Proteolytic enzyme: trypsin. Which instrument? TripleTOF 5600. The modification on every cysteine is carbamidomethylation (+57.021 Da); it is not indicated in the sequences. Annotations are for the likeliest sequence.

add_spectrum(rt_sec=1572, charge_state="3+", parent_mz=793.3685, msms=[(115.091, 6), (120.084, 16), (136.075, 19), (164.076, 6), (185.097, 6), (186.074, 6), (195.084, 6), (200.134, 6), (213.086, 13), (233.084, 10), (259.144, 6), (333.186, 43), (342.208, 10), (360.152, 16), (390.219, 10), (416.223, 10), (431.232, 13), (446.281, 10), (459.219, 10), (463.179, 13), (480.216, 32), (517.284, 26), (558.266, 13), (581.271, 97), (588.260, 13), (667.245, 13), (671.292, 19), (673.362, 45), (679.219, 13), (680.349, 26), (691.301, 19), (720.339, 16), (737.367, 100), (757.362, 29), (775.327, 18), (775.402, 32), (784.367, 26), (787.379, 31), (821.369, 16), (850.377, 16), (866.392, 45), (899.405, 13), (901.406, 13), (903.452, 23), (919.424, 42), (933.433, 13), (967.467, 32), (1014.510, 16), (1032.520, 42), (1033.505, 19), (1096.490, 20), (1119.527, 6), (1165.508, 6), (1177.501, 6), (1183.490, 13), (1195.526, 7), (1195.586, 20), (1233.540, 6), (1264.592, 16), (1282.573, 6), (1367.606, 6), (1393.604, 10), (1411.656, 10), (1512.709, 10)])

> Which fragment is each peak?
120.084 -> imm(F) | 136.075 -> imm(Y) | 213.086 -> internal PD | 333.186 -> y3 | 431.232 -> a4 | 459.219 -> b4 | 480.216 -> y4 | 581.271 -> y5 | 673.362 -> y7-CH4SO | 680.349 -> y6 | 720.339 -> y7-NH3 | 737.367 -> y7 | 787.379 -> prec-H2O+++ | 866.392 -> y8 | 901.406 -> b8-H2O | 903.452 -> y9-CH4SO | 919.424 -> b8 | 967.467 -> y9 | 1014.510 -> b9-H2O | 1032.520 -> b9 | 1096.490 -> y10 | 1119.527 -> y11-CH4SO | 1165.508 -> y11-H2O | 1195.586 -> b10 | 1264.592 -> b11-H2O | 1411.656 -> b12 | 1512.709 -> b13

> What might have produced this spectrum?
VPDFVETMIYSETEGVTM(ox)TGR
Probability correct: 0.99
Next best: none found

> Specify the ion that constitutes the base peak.
m/z 737.367 represents y7, namely the last 7 residues (GVTMTGR), charge 1+.

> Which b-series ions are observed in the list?
b4, b8, b9, b10, b12 and b13.